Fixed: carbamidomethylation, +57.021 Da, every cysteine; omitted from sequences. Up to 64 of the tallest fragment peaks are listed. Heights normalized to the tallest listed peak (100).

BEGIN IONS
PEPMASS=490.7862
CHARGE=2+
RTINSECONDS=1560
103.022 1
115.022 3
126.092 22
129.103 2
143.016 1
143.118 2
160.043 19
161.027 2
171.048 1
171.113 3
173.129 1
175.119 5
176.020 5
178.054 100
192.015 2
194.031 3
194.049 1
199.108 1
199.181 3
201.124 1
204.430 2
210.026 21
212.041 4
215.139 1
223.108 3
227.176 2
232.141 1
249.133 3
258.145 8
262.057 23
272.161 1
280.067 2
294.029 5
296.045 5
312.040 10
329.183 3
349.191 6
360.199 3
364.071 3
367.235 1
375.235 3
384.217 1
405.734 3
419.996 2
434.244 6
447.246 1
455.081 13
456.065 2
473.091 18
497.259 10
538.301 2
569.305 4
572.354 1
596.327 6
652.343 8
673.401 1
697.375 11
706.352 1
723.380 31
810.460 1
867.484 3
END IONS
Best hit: LGITVHQGR
ID confidence: 0.99
Not ruled out: none
Molecular formula: C42H73N15O12
Explained intensity: 16%
Backbone bonds with an ion: 8 of 8
Source protein: Kelch-like ECH-associated protein 1 (KEAP1, Q14145)
Order taken from the database: none
Annotation:
175.119: y1
232.141: y2
360.199: y3
497.259: y4
249.133: y4^2+
596.327: y5
697.375: y6
349.191: y6^2+
810.460: y7
405.734: y7^2+
867.484: y8
434.244: y8^2+
171.113: b2
367.235: b4-H2O
143.118: a2

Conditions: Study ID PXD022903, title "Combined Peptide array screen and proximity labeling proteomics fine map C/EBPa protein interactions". Taxon: Homo sapiens. Experimental condition: strain: NB4; material: cells; extract: neutravidin pulldown of biotinylated proteins; method: BioID, label-free DDA, Q Exactive HF-X. Peptides were produced with trypsin as the protease. The experiment used HCD for fragmentation.